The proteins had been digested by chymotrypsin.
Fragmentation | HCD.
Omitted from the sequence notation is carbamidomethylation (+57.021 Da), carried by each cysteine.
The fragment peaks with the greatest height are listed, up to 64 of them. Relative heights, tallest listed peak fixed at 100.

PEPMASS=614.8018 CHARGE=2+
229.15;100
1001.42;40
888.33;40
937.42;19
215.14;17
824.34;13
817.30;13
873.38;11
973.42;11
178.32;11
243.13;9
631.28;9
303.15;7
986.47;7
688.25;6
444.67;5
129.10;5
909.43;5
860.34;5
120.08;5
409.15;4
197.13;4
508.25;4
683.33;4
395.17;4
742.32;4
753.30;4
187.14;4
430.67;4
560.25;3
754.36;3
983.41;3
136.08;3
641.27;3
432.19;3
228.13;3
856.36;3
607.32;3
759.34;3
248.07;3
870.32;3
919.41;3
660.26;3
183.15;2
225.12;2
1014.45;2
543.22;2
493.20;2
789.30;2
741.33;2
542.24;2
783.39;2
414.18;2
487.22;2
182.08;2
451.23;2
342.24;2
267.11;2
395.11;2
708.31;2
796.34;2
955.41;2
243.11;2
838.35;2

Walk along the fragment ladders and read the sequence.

The precursor, m/z 614.8018 with charge state 2+, has neutral mass 1227.589 Da.

y ions in order from the C-terminus, measured from water plus a proton (19.018):
y2 303.15: +284.13 = a gap, perhaps F + H
y3 432.19: +129.04 = E
y4 560.25: +128.06 = Q
y5 631.28: +71.03 = A
y6 759.34: +128.06 = Q
y7 873.38: +114.04 = N
y8 986.47: +113.09 = L/I
End of the y ladder to MH+: 242.13 = a gap, perhaps E + L/I, or K + N

Partial sequence: [242.13 Da]LNQAQE[284.13 Da]. L stands for leucine or isoleucine, which have the same mass.

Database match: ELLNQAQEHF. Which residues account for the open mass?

EL weighs 242.127, for the gap of 242.13.
HF weighs 284.127, for the gap of 284.13.
Total: 1227.588 Da calculated, 1227.589 Da from the precursor.

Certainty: confident
Peak annotations:
120.08  immonium F
215.14  a2
225.12  b2-H2O
243.13  b2
303.15  y2
395.17  int(QEH)
414.18  y3-H2O
432.19  y3
542.24  y4-H2O
543.22  y4-NH3
560.25  y4
631.28  y5
741.33  y6-H2O
742.32  y6-NH3
759.34  y6
856.36  y7-NH3
873.38  y7
909.43  b8-NH3
986.47  y8